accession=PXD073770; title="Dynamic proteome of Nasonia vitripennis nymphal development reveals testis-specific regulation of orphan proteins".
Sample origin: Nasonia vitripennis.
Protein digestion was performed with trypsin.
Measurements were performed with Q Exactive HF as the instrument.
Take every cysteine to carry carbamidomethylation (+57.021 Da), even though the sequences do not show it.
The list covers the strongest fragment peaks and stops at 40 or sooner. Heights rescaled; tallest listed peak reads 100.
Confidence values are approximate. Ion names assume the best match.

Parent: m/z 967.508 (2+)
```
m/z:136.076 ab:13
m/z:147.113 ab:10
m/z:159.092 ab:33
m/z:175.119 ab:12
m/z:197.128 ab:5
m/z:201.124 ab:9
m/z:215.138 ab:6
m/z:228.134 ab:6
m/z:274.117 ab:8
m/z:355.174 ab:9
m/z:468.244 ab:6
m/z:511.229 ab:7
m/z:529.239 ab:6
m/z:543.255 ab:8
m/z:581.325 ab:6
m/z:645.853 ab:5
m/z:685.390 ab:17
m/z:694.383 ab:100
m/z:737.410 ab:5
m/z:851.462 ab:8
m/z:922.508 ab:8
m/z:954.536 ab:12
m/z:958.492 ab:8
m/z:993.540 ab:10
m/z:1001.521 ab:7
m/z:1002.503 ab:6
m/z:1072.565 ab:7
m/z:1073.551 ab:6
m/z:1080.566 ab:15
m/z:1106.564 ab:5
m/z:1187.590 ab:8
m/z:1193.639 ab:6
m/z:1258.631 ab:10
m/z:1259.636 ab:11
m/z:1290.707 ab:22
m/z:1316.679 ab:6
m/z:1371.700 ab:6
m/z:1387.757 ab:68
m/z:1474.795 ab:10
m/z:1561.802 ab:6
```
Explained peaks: y(1) at 147.113, y(4) at 468.244, y(5) at 581.325, y(7) at 737.410, y(8) at 851.462, y(9) at 922.508, y(10) at 993.540, y(11) at 1080.566, y(12) at 1193.639, y(13) at 1290.707, y(13)(2+) at 645.853, y(14) at 1387.757, y(14)(2+) at 694.383, y(15) at 1474.795, y(16) at 1561.802, y(14)-H2O(2+) at 685.390, b(3)-H2O at 355.174, b(5)-H2O at 529.239, p-H2O(2+) at 958.492, int IT-H2O at 197.128, int LS at 201.124, int IT at 215.138, int SW at 274.117, Y immonium at 136.076, W immonium at 159.092
Ranking:
#1 VSWSSPPLSAANGVITGYK [99%]
Calculated mass: 1932.9945 Da
Observed mass: 1933.001 Da